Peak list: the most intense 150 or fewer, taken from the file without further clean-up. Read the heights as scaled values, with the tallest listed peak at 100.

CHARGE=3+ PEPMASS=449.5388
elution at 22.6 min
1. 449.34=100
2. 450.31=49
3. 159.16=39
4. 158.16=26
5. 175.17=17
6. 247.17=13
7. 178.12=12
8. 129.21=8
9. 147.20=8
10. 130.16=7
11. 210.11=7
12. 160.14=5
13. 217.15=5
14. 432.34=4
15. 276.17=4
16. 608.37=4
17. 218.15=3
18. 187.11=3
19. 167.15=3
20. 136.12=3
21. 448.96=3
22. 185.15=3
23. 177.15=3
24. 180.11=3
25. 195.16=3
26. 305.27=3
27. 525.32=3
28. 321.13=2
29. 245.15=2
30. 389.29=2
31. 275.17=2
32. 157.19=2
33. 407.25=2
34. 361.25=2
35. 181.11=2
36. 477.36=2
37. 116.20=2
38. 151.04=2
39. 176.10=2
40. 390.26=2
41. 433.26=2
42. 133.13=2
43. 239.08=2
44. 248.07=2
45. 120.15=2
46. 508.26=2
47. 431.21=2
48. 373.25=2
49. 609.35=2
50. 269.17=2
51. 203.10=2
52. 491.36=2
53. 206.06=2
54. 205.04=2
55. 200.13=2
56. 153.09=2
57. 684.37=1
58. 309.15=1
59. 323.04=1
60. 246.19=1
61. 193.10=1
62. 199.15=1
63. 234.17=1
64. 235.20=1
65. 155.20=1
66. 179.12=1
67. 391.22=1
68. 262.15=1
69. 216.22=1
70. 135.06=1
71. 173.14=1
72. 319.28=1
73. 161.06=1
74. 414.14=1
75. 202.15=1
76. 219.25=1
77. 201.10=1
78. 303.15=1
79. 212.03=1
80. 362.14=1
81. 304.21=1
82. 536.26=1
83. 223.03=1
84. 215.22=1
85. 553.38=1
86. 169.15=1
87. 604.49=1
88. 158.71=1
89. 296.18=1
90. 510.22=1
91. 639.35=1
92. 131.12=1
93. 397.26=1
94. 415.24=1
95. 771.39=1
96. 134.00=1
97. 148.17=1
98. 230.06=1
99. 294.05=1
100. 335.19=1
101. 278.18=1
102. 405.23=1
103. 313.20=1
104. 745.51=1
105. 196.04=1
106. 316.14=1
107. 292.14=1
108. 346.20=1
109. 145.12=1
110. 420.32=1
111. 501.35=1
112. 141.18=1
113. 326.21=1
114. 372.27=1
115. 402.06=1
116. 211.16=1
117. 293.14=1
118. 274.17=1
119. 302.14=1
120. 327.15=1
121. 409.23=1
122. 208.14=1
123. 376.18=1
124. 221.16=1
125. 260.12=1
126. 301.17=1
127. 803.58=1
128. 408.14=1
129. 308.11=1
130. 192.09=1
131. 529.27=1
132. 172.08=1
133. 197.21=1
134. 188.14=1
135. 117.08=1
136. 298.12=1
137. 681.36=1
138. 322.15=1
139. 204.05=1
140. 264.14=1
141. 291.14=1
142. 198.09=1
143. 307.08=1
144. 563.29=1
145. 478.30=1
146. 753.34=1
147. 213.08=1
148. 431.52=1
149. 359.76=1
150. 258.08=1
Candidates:
#1 SVDENGHMSATAK, 0.99
Modifications: none
Calculated mass: 1345.5932 Da
Precursor error: +1.0 ppm
Order taken from the database: S1-V2, D3-E4, N5-H7, S9-A10, T11-A12
Identified fragments:
129.21  y1-H2O
147.20  y1
159.16  a2
187.11  b2
319.28  y3
431.21  b4
477.36  y5
478.30  y5 13C
608.37  y6
609.35  y6 13C

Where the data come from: Digestion protease: trypsin. MS2 fragmentation method: HCD. Fragments were measured at unit resolution, so match them within 0.5 m/z.